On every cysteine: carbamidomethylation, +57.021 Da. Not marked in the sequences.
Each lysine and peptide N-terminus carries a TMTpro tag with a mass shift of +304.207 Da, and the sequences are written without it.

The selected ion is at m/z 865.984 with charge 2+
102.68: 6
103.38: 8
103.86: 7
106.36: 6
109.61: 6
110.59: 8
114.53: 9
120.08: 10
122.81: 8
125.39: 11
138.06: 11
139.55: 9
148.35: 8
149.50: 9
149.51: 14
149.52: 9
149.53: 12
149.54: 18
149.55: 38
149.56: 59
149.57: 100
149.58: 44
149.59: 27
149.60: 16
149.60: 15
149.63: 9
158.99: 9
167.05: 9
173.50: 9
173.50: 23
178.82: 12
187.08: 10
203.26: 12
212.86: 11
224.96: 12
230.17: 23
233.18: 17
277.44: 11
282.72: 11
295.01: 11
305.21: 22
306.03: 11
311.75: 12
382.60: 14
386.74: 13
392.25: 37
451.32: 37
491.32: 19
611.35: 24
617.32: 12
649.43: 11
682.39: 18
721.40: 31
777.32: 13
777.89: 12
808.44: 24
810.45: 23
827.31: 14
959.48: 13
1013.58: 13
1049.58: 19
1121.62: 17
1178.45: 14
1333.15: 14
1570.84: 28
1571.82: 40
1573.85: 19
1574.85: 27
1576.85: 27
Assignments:
mz,ion
451.32,y1
611.35,y2
682.39,y3
810.45,y4
392.25,b1
491.32,b2
721.40,b4
808.44,b5
1049.58,b7
305.21,cleaved tag
Putative IDs:
1. SVTESLQACK (tentative)
2. SVTESIQACK (tentative)
The I/L forms fit the peaks equally well.

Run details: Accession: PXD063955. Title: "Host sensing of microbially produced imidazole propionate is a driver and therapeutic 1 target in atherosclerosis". This sample is of Mus musculus origin. Protein cleavage by trypsin. Instrument: Orbitrap Fusion; fragmentation: HCD.